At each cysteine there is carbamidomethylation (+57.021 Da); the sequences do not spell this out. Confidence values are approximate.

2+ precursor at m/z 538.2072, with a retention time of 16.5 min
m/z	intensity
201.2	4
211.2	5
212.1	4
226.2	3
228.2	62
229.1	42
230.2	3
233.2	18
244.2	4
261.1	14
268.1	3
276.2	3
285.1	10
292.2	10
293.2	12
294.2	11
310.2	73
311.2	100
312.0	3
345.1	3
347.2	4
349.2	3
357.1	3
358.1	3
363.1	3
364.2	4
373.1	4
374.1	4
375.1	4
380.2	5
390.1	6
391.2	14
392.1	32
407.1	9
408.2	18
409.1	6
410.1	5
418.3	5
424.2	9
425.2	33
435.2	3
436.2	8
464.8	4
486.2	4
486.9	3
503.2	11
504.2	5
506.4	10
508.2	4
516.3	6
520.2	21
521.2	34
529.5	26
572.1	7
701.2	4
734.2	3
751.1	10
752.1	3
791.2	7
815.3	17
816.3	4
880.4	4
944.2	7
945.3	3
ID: MENEYDM(ox)K
Probability: 0.99
Molecular formula: C43H66N10O18S2
Share of listed intensity explained: 24%
Observed mass: 1074.400 Da
Order not shown by the fragments: Y5-K8
Assignments: {"a2+": 233.2, "b2+": 261.1, "y2-H2O+": 276.2, "a3+": 347.2, "b3-H2O+": 357.1, "b3-NH3+": 358.1, "b3+": 375.1, "y3-H2O+": 391.2, "y3-NH3+": 392.1, "y6++": 408.2, "b4-H2O+": 486.2, "parent-H2O++": 529.5, "y4+": 572.1, "y5+": 701.2, "y6+": 815.3, "y6+ 13C": 816.3, "y7+": 944.2, "y7+ 13C": 945.3}

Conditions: Organism: Bacillus subtilis subsp. subtilis NCIB 3610 = ATCC 6051 = DSM 10. Sample conditions: strain: NCIB 3610; material: pellicle biofilm cells; time: 32 h. Proteolytic enzyme: trypsin. The method of fragmentation was HCD. Expect fragment mass errors of up to 0.5 m/z.